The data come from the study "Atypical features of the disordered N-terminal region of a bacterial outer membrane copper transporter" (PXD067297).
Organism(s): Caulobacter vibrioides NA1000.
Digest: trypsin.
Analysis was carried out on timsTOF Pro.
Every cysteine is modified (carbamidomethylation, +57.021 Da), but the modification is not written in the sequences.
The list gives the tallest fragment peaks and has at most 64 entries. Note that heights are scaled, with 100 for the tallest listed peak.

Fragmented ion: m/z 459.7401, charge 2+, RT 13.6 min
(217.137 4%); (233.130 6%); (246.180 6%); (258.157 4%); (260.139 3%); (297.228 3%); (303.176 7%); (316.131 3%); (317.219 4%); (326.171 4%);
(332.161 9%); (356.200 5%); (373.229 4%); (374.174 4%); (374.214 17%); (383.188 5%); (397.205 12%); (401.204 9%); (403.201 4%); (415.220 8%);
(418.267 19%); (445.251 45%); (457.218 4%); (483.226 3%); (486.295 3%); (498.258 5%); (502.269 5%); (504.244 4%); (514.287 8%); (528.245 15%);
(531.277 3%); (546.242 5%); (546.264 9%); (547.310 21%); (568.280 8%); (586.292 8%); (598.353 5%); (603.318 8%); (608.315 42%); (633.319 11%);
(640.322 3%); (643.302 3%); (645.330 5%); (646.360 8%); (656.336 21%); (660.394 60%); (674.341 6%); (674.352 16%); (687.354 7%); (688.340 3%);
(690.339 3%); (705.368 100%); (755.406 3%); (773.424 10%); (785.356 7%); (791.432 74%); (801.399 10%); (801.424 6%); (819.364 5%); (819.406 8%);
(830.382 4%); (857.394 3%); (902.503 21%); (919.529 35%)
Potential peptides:
  VNPYAAGAR: 99%
PTMs: none
Matched intensity: 32%
Cleavages seen: 6 of 8
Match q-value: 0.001
Residues the ladder does not order: G7-R9
Matched peaks:
303.18	y3
332.16	internal PYA
374.21	y4
445.25	y5
528.25	b5-NH3
608.32	y6
688.34	y7-NH3
705.37	y7
819.41	y8
Probably mixed in: KMIETAVK/2 at m/z 460.27, with y2 246.18, y3 317.22, b3 373.23, y4 418.27, b4 502.27, y5 547.31, b5 603.32, y6 660.39, b6 674.35, b7 773.42, y7 791.43